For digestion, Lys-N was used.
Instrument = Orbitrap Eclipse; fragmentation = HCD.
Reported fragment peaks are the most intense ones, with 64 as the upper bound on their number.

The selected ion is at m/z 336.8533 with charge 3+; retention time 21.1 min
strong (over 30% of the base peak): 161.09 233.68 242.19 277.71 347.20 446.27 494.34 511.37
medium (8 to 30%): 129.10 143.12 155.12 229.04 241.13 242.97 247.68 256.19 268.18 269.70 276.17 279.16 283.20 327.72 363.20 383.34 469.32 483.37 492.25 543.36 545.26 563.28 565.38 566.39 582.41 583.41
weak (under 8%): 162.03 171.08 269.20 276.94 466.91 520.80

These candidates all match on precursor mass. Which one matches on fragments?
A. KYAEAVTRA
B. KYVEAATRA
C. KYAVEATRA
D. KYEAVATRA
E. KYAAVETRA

A, i.e. KYAEAVTRA.

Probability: 0.99
Peaks accounted for: {"y3": 347.20, "y4": 446.27, "b3": 363.20, "b4": 492.25, "b5": 563.28, "b5-H2O": 545.26}